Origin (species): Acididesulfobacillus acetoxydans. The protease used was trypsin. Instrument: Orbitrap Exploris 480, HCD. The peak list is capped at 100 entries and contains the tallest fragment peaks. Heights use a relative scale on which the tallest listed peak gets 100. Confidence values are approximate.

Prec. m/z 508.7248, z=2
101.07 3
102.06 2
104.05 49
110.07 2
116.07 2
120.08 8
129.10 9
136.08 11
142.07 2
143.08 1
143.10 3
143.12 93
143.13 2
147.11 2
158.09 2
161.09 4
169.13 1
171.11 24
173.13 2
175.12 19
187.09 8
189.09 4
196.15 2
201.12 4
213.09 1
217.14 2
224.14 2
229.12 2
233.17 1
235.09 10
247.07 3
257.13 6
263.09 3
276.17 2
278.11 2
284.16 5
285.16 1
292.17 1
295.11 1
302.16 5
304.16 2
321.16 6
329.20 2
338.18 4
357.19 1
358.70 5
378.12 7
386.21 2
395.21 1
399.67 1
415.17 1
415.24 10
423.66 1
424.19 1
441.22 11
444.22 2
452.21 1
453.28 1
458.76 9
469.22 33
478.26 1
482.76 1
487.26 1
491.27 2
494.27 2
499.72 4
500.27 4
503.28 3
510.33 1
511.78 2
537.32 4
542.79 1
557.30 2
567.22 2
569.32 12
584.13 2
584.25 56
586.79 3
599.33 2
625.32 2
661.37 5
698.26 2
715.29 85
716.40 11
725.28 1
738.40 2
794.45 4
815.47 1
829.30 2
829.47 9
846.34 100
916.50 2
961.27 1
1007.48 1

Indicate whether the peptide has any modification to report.
Modifications to report: none.

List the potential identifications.
GIMMDMYR 0.99

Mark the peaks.
- 104.05: M immonium
- 136.08: Y immonium
- 143.12: a2
- 158.09: y1-17
- 171.11: b2
- 175.12: y1
- 235.09: int MM-28
- 247.07: int MD
- 263.09: int MM
- 295.11: int MY
- 302.16: b3
- 321.16: y2-17
- 338.18: y2
- 378.12: int MMD
- 469.22: y3
- 499.72: prec-18^2
- 584.25: y4
- 698.26: y5-17
- 715.29: y5
- 829.30: y6-17
- 846.34: y6

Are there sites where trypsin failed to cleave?
Zero missed sites.